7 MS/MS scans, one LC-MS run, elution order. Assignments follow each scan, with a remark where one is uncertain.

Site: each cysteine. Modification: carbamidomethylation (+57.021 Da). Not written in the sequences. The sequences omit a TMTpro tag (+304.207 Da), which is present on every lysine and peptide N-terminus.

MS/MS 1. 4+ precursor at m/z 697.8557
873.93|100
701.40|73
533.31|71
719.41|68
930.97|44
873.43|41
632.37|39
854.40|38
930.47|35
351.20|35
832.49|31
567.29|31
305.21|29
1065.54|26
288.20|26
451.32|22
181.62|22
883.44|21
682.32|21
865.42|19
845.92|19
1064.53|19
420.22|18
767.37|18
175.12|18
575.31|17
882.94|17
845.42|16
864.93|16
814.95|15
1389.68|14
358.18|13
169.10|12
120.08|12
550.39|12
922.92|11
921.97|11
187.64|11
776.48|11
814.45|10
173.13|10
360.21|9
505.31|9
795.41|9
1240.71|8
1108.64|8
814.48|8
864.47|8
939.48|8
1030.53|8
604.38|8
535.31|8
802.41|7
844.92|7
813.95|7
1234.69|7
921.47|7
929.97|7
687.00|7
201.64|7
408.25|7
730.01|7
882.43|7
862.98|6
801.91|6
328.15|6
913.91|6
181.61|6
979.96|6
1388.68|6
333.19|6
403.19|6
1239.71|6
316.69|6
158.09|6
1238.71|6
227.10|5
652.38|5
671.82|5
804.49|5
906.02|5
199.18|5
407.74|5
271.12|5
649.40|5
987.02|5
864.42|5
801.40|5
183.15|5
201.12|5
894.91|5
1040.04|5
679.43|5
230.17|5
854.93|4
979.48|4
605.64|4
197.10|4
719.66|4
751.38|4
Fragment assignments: 175.12 (y1 +R), 333.19 (y3 +GT), 420.22 (y4 +S), 567.29 (y5 +F), 767.37 (y7 +AE), 854.40 (y8 +S), 1064.53 (y10 +PL), 533.31 (b2 +PM), 632.37 (b3 +V), 719.41 (b4 +S), 832.49 (b5 +L), 158.09 (y1-NH3), 403.19 (y4-NH3), 1388.68 (y14-H3PO4), 801.40 (y16-H3PO4 2+), 844.92 (y17-H3PO4 2+), 873.43 (y18-H3PO4 2+), 913.91 (y18-NH3 2+), 929.97 (y19-H3PO4 2+), 701.40 (b4-H2O), 814.48 (b5-H2O), 813.95 (b14-H3PO4 2+), 505.31 (a2), 604.38 (a3), 804.49 (a5), 358.18 (internal-GSGR), 120.08 (F immonium), 305.21 (cleaved tag), 801.91 (y16-H3PO4 2+ iso1), 802.41 (y16-H3PO4 2+ iso2), 814.45 (b14-H3PO4 2+ iso1), 814.95 (b14-H3PO4 2+ iso2)
Leading candidate: PMVSLLGSGRPTGS(ph)PLSAEFSGTR 80% / PMVSLLGSGRPT(ph)GSPLSAEFSGTR 10% / PMVSLLGS(ph)GRPTGSPLSAEFSGTR 5%

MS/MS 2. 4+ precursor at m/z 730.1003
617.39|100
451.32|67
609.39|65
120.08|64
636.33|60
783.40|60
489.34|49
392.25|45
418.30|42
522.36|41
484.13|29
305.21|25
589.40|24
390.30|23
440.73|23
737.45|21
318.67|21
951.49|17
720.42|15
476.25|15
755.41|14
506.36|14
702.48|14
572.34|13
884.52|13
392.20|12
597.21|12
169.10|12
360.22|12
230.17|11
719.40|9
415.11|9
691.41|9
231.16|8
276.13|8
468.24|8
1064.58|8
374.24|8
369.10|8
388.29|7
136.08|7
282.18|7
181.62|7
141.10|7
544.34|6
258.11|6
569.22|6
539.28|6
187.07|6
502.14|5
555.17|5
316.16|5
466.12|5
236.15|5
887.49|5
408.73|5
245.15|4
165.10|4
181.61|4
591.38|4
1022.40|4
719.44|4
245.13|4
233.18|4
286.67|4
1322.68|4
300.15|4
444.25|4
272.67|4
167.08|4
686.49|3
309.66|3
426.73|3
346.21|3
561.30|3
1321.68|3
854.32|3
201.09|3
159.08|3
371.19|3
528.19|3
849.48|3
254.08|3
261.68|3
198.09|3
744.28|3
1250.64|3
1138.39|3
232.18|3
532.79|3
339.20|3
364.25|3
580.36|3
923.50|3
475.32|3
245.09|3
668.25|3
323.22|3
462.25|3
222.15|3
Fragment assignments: 451.32 (y1 +K), 522.36 (y2 +A), 261.68 (y2 2+), 609.39 (y3 +S), 737.45 (y4 +Q), 884.52 (y5 +F), 392.25 (b1 +S), 636.33 (b3 +PM(ox)), 783.40 (b4 +F), 951.49 (b6 +PA), 1064.58 (b7 +L), 1250.64 (b9 +GE), 1321.68 (b10 +A), 591.38 (y3-H2O), 719.44 (y4-H2O), 720.42 (y4-NH3), 360.22 (y4-H2O 2+), 572.34 (b3-CH4SO), 719.40 (b4-CH4SO), 887.49 (b6-CH4SO), 364.25 (a1), 755.41 (a4), 923.50 (a6), 141.10 (internal-PA-CO), 159.08 (internal-SA), 169.10 (internal-PA), 187.07 (internal-GE), 201.09 (internal-EA), 245.09 (internal-PM(ox)), 245.13 (internal-FP), 258.11 (internal-GEA), 276.13 (internal-FQ), 282.18 (internal-PAL), 300.15 (internal-LGE), 316.16 (internal-FPA), 339.20 (internal-PALG), 371.19 (internal-ALGE), 468.24 (internal-PALGE), 476.25 (internal-LFQS), 539.28 (internal-PALGEA), 120.08 (F immonium), 305.21 (cleaved tag), 1322.68 (b10 iso1)
Leading candidate: SPM(ox)FPALGEAS(ph)SDDDLFQSAK 55% / SPM(ox)FPALGEASS(ph)DDDLFQSAK 40%

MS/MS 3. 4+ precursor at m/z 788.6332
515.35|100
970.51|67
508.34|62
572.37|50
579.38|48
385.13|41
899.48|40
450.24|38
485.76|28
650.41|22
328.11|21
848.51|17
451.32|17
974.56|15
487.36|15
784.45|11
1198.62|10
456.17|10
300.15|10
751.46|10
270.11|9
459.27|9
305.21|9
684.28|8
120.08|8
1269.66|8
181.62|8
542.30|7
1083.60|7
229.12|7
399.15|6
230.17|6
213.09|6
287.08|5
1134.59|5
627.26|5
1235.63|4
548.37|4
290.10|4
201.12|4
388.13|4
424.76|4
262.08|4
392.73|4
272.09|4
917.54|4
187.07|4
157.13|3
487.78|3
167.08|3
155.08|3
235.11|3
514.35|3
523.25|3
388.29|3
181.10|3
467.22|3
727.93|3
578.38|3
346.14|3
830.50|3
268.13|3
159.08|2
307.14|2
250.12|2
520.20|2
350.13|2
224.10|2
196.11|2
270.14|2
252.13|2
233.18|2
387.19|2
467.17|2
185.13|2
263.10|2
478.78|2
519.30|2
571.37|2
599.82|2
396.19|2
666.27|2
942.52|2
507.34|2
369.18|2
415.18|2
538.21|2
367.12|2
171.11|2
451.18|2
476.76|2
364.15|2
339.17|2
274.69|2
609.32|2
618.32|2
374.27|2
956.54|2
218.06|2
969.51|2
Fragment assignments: 451.32 (y1 +K), 508.34 (y2 +G), 579.38 (y3 +A), 650.41 (y4 +A), 751.46 (y5 +T), 848.51 (y6 +P), 424.76 (y6 2+), 515.35 (b2 +PI), 572.37 (b3 +G), 784.45 (b5 +PD), 899.48 (b6 +D), 970.51 (b7 +A), 1083.60 (b8 +I), 1198.62 (b9 +D), 1269.66 (b10 +A), 830.50 (y6-H2O), 917.54 (y7-H3PO4), 459.27 (y7-H3PO4 2+), 974.56 (y8-H3PO4), 487.78 (y8-H3PO4 2+), 1134.59 (y9-H3PO4), 1235.63 (y10-H3PO4), 618.32 (y10-H3PO4 2+), 374.27 (a1), 487.36 (a2), 942.52 (a7), 155.08 (internal-GP), 157.13 (internal-AI-CO), 159.08 (internal-DA-CO), 171.11 (internal-IG), 185.13 (internal-AI), 187.07 (internal-DA), 201.12 (internal-LS), 213.09 (internal-PD), 218.06 (internal-CG), 229.12 (internal-ID), 235.11 (internal-DF-CO), 252.13 (internal-PTA-H2O), 262.08 (internal-TC), 263.10 (internal-DF), 270.11 (internal-GPD), 270.14 (internal-PTA), 272.09 (internal-SSD-H2O), 290.10 (internal-SSD), 300.15 (internal-DAI), 328.11 (internal-PDD), 346.14 (internal-DFT-H2O), 350.13 (internal-SDF), 364.15 (internal-DFT), 385.13 (internal-GPDD), 387.19 (internal-DALS), 399.15 (internal-PDDA), 415.18 (internal-DDAI), 451.18 (internal-SDFT), 627.26 (internal-PDDAID), 120.08 (F immonium), 305.21 (cleaved tag)
Leading candidate: PIGPDDAIDALSSDFTCGS(ph)PTAAGK 99%
Theoretical neutral mass: 3150.5078 Da
Intensity explained: 78%

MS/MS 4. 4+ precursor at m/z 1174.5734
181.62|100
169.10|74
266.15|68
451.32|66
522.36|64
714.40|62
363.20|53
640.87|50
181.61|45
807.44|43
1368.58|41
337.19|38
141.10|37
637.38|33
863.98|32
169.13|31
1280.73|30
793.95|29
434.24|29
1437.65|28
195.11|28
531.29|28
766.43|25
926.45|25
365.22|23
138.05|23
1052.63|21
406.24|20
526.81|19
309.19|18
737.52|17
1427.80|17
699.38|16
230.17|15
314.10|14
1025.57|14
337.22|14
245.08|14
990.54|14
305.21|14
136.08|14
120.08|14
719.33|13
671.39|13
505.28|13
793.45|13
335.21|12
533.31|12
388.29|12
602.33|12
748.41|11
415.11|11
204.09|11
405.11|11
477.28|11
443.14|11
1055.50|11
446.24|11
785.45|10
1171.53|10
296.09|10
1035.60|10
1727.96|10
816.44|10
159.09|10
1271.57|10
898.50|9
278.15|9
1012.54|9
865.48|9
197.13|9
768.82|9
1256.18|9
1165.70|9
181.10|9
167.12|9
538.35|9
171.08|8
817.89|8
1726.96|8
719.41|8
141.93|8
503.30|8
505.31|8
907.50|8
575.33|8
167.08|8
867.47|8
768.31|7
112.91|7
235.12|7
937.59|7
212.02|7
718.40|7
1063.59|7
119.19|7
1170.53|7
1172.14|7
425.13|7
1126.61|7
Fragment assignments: 451.32 (y1 +K), 522.36 (y2 +A), 637.38 (y3 +D), 766.43 (y4 +E), 926.45 (y5 +C), 1055.50 (y6 +E), 1170.53 (y7 +D), 1271.57 (y8 +T), 768.31 (y10 2+ +PS(ph)), 737.52 (b1 +K), 937.59 (b3 +AE), 1052.63 (b4 +D), 526.81 (b4 2+), 1165.70 (b5 +L), 1280.73 (b6 +D), 640.87 (b6 2+), 1427.80 (b7 +F), 714.40 (b7 2+), 807.44 (b8 2+ +W), 1726.96 (b9 +L), 863.98 (b9 2+), 907.50 (b10 2+ +S), 748.41 (y4-H2O), 1437.65 (y10-H3PO4), 719.33 (y10-H3PO4 2+), 1035.60 (b4-NH3), 898.50 (b10-H2O 2+), 266.15 (internal-PPA), 337.19 (internal-PAPA), 363.20 (internal-PPPA), 365.22 (internal-PAPV), 405.11 (internal-DEC), 434.24 (internal-PPAPA), 505.28 (internal-PAPAPA), 531.29 (internal-PPPAPA), 533.31 (internal-PAPAPV), 120.08 (F immonium), 159.09 (W immonium), 305.21 (cleaved tag), 768.82 (y10 2+ iso1), 1171.53 (y7 iso1), 1727.96 (b9 iso1)
Leading candidate: KAEDLDFWLSTT(ph)PPPAPAPAPAPVPS(ph)TDECEDAK at M+2 60% / KAEDLDFWLS(ph)TTPPPAPAPAPAPVPS(ph)TDECEDAK at M+2 20% / KAEDLDFWLST(ph)TPPPAPAPAPAPVPS(ph)TDECEDAK at M+2 15%

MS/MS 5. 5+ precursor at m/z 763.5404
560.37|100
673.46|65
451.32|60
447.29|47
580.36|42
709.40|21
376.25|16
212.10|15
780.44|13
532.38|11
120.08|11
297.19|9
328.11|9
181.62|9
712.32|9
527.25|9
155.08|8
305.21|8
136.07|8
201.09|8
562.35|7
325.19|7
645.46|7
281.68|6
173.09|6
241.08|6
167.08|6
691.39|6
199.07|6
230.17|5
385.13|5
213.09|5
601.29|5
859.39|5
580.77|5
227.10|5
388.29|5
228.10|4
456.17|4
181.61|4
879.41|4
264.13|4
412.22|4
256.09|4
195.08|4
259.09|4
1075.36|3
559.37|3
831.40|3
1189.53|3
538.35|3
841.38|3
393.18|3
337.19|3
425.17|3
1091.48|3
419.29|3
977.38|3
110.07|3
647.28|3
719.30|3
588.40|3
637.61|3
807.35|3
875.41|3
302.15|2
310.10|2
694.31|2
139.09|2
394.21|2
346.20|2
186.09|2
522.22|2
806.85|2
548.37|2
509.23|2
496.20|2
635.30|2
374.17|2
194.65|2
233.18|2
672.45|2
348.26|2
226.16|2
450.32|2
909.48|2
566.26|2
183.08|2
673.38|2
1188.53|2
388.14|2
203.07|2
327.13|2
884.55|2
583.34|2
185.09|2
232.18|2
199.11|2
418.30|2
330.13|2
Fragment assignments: 451.32 (y1 +K), 226.16 (y1 2+), 580.36 (y2 +E), 709.40 (y3 +E), 780.44 (y4 +A), 909.48 (y5 +E), 376.25 (b1 +A), 447.29 (b2 +A), 560.37 (b3 +L), 673.46 (b4 +I), 884.55 (b7 +PGG), 562.35 (y2-H2O), 281.68 (y2-H2O 2+), 691.39 (y3-H2O), 346.20 (y3-H2O 2+), 348.26 (a1), 419.29 (a2), 532.38 (a3), 645.46 (a4), 155.08 (internal-PG), 173.09 (internal-EA-CO), 183.08 (internal-EA-H2O), 186.09 (internal-GQ), 199.11 (internal-PE-CO), 201.09 (internal-EA), 212.10 (internal-PGG), 227.10 (internal-PE), 241.08 (internal-EE-H2O), 259.09 (internal-EE), 325.19 (internal-IPGG), 330.13 (internal-EEA), 120.08 (F immonium), 136.07 (Y immonium), 305.21 (cleaved tag)
Leading candidate: AALIPGGLS(ph)DGQFYS(ph)PPESEAGS(ph)EEAEEK 25% / AALIPGGLS(ph)DGQFYS(ph)PPES(ph)EAGSEEAEEK 20% / AALIPGGLSDGQFYS(ph)PPES(ph)EAGS(ph)EEAEEK 10% / AALIPGGLS(ph)DGQFY(ph)S(ph)PPESEAGSEEAEEK 10% / anything else 35%

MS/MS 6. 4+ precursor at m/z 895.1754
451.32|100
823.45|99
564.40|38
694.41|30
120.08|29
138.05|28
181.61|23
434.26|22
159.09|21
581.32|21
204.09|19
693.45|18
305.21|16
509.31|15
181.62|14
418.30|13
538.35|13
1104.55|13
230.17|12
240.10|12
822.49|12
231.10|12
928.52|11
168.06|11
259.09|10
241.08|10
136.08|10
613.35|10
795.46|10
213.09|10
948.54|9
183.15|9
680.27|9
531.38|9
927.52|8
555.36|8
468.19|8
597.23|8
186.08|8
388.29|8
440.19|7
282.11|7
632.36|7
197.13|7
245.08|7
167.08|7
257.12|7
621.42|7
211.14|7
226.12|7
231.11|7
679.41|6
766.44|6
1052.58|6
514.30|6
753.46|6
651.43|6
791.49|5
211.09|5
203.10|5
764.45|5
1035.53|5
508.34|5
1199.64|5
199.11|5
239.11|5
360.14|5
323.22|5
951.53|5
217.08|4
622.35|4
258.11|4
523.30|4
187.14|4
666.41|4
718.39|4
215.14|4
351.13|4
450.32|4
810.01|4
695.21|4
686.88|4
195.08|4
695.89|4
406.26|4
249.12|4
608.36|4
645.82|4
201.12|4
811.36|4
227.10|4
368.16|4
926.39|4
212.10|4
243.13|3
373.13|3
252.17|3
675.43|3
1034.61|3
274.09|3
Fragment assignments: 451.32 (y1 +K), 564.40 (y2 +L), 693.45 (y3 +E), 822.49 (y4 +E), 951.53 (y5 +E), 1052.58 (y6 +T), 1199.64 (y7 +F), 434.26 (b1 +E), 581.32 (b2 +F), 694.41 (b3 +L), 823.45 (b4 +E), 1035.53 (b6 +PD), 675.43 (y3-H2O), 1104.55 (b7-H3PO4), 406.26 (a1), 666.41 (a3), 795.46 (a4), 187.14 (internal-TL-CO), 197.13 (internal-TL-H2O), 199.11 (internal-EP-CO), 203.10 (internal-ET-CO), 213.09 (internal-PD), 215.14 (internal-TL), 227.10 (internal-EP), 231.10 (internal-ET), 231.11 (internal-FT-H2O), 241.08 (internal-EE-H2O), 243.13 (internal-LE), 249.12 (internal-FT), 258.11 (internal-QQ(deam)), 259.09 (internal-EE), 360.14 (internal-TEE), 373.13 (internal-DQQ(deam)), 695.21 (internal-PDS(ph)WE), 120.08 (F immonium), 159.09 (W immonium), 305.21 (cleaved tag)
Leading candidate: EFLEPDS(ph)WETLDQQ(deam)QFFTEEELK 30% / EFLEPDS(ph)WETLDQQQ(deam)FFTEEELK 25% / EFLEPDS(ph)WETLDQ(deam)QQFFTEEELK 25% / EFLEPDS(ph)WETLDQQQFFTEEELK at M+1 10%

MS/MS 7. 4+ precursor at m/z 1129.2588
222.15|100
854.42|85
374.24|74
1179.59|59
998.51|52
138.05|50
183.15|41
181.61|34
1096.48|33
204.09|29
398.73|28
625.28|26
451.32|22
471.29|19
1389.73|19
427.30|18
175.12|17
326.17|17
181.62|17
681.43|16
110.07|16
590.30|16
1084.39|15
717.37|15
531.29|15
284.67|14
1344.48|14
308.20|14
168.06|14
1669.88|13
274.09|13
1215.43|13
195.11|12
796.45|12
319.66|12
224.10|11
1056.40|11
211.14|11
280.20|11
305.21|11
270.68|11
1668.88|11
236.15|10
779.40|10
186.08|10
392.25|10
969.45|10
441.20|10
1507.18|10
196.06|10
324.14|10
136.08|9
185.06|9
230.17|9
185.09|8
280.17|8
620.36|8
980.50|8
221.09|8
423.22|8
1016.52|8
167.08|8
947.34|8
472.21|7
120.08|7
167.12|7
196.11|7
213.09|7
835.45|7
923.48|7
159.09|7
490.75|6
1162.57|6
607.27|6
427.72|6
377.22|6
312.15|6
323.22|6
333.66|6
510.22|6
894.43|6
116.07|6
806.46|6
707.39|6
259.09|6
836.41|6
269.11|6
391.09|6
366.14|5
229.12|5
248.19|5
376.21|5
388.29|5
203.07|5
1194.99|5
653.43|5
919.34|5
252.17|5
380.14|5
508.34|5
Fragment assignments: 175.12 (y1 +R), 531.29 (y4 +NLE), 717.37 (y5 +W), 854.42 (y6 +H), 427.72 (y6 2+), 969.45 (y7 +D), 1179.59 (y9 +PI), 590.30 (y9 2+), 1389.73 (y11 +PI), 472.21 (b1 +S(ph)), 779.40 (b4 +PPL), 894.43 (b5 +D), 1096.48 (b7 +SD), 836.41 (y6-H2O), 1162.57 (y9-NH3), 1668.88 (y14-H3PO4), 471.29 (b2-H3PO4), 681.43 (b4-H3PO4), 796.45 (b5-H3PO4), 998.51 (b7-H3PO4), 308.20 (internal-PPL), 326.17 (internal-PLD), 391.09 (internal-DDC), 423.22 (internal-PPLD), 441.20 (internal-PIDD), 625.28 (internal-PPLDSD), 110.07 (H immonium), 159.09 (W immonium), 305.21 (cleaved tag), 1669.88 (y14-H3PO4 iso1)
Leading candidate: S(ph)PPLDSDPPIPIDDCCWHMEPLS(ph)PIPIDHWNLER at M+1 90%
Theoretical neutral mass: 4511.9992 Da
Intensity explained: 38%
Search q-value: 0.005

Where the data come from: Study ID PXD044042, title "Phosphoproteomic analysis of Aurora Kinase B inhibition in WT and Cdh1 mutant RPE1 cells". In terms of species, the sample is from Homo sapiens. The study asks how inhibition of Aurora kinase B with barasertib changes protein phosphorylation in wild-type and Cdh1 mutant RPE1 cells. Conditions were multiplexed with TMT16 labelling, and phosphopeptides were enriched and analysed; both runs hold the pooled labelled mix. Urea lysis, reduction/alkylation, LysC/trypsin digestion, TMT16 labelling, pooling, Fe-NTA phosphopeptide enrichment, StageTip desalting; hrMS2 on Orbitrap Eclipse (flow-through fractionated by basic reverse phase for RTS-SPS-MS3). Conditions of this sample: strain: RPE1; material: cells; tmt mix: wild type and Cdh1 mutant, barasertib and untreated. Digestion enzyme: trypsin. Instrument: Orbitrap Eclipse, HCD.